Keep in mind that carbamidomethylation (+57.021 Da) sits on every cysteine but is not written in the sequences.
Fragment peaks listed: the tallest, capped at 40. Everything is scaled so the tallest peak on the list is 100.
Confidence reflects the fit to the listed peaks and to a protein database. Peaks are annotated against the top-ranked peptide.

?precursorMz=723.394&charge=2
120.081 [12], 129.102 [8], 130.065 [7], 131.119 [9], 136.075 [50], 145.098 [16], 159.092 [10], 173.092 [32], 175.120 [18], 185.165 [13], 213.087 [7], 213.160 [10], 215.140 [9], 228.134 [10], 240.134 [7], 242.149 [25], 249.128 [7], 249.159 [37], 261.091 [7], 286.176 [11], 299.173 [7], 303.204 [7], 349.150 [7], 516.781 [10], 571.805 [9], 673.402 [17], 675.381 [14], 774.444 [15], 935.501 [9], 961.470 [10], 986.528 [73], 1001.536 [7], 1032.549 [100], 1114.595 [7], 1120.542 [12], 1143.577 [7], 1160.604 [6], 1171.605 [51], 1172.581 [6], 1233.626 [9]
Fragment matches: 145.098 is a(2) | 173.092 is b(2) | 175.120 is y(1) | 286.176 is b(3) | 299.173 is int(ALN) | 516.781 is y(9)^2+ | 571.805 is y(10)-H2O^2+ | 673.402 is y(6) | 935.501 is y(8) | 1032.549 is y(9) | 1143.577 is y(10)-NH3 | 1160.604 is y(10)
Peptide: TALQPM(+31.99)VSALNIR, fairly high, 90%
Calculated mass: 1444.7708 Da; Cleavages seen: 6 of 12; Protein's organism: Homo sapiens; Order not fixed by the main ion series: T1-A2, M6-V7, S8-I12

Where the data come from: The sample derives from Homo sapiens. Digestion was done with trypsin. Fragmentation = HCD.